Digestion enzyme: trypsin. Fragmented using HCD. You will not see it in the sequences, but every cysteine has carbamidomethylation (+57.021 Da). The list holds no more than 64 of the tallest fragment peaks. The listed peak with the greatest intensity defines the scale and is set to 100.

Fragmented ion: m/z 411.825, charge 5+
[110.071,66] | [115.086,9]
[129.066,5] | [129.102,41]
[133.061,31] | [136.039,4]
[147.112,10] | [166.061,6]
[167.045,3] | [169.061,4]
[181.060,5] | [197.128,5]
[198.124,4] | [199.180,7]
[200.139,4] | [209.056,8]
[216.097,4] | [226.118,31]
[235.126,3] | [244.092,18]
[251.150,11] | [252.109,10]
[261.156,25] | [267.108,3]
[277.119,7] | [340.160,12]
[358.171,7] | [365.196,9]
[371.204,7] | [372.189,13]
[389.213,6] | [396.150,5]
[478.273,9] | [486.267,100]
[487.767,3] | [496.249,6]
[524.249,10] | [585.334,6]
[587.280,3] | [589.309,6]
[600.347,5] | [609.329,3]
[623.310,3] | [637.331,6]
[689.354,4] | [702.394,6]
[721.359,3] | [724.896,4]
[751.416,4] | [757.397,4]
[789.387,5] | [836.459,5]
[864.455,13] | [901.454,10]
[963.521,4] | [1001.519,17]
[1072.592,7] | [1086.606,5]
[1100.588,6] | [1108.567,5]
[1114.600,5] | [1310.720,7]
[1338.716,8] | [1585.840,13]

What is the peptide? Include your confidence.
* DQLIHNLLKEEHVPQNK - 99%

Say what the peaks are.
  486.267 y(4)
  110.071 imm(H)
  129.102 y(1)-H2O
  226.118 int(PQ)
  261.156 y(2)
  244.092 b(2)
  1585.840 y(13)
  372.189 y(3)-NH3
  340.160 int(PQN)
  251.150 int(IH)
  252.109 int(HN)
  147.112 y(1)
  524.249 int(KEEH)
  478.273 int(LIHN)
  371.204 y(3)-H2O
  589.309 b(5)-H2O
  585.334 y(5)
  389.213 y(3)
  197.128 int(VP)
  1108.567 y(9)
  396.150 int(EEH)
  724.896 y(12) 2+
  198.124 int(PQ-CO)
  216.097 a(2)
  235.126 y(4)-NH3 2+
  721.359 b(6)
  267.108 int(EH)

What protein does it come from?
L-lactate dehydrogenase A chain (LDHA, P13491, Oryctolagus cuniculus), residues 6 to 22; number of other genes with the same peptide: 4.

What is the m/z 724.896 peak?
Identity of m/z 724.896: y(12) 2+ - the last 12 residues (NLLKEEHVPQNK), charge 2+.

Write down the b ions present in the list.
b2 and b6.